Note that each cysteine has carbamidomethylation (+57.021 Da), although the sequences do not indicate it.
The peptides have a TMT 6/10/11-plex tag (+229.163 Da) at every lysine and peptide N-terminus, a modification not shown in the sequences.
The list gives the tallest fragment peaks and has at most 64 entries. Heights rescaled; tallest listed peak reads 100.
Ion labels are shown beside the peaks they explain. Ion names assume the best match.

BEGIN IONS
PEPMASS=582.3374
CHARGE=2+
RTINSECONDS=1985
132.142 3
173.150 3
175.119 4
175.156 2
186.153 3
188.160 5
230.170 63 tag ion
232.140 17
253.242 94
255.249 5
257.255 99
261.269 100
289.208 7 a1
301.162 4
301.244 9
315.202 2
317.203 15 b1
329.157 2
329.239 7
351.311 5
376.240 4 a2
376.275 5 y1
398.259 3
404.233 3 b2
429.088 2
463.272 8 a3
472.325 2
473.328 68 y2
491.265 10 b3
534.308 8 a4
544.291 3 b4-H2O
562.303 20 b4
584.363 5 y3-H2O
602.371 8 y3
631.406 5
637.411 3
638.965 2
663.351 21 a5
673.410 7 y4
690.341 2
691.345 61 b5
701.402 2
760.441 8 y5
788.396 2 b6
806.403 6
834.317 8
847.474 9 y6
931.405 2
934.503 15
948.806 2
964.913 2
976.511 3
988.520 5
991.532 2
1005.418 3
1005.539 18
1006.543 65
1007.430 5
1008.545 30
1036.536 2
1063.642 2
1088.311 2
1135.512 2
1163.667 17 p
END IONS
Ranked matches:
  SSSAEPK (prob. 99%)
Elemental formula: C44[13C]8H88N10[15N]2O17
Monoisotopic mass: 1162.6599 Da
Bonds covered: 6 of 6
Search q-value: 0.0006
Protein match: IF rod domain-containing protein (MGAL_10B045472, A0A8B6FYZ0)
Residues: 58-64
Protein's organism: Mytilus galloprovincialis
Order taken from the database: none

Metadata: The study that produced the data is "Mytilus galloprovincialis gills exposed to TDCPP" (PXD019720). Source organism: Mytilus galloprovincialis. Experimental condition: run type: fraction series; material: gills; mixed conditions: control, solvent control (acetone) and TDCPP 10 µg/L at 7 and 28 days; extract: high pH reversed-phase peptide fraction; fraction: fraction 3. Enzyme used for proteolysis: trypsin. MS/MS acquired on LTQ Orbitrap Elite.